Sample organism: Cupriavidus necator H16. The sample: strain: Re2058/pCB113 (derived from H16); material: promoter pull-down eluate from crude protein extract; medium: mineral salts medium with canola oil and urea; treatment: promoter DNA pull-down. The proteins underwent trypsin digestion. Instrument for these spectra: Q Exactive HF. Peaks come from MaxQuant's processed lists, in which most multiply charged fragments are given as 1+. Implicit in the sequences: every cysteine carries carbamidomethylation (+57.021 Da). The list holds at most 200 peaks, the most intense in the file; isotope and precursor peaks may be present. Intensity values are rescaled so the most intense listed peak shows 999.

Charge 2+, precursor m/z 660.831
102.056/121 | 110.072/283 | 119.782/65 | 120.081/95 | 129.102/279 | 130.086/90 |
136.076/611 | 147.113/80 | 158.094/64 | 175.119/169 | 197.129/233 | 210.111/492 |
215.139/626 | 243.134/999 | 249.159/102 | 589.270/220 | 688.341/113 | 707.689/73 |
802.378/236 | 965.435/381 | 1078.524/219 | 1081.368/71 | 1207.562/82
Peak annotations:
102.056: imm E
136.076: imm Y
158.094: y1-17
175.119: y1
215.139: a2
243.134: b2
589.270: y5
688.341: y6
802.378: y7
965.435: y8
1078.524: y9
1207.562: y10
Top candidate: IELYNVNNGER 99%
Intensity explained: 67%; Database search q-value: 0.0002; From protein: Aspartate 1-decarboxylase (panD, Q9ZHI5); Protein positions: 44-54; Observed mass: 1319.647 Da; Residues the ladder does not order: N7-E10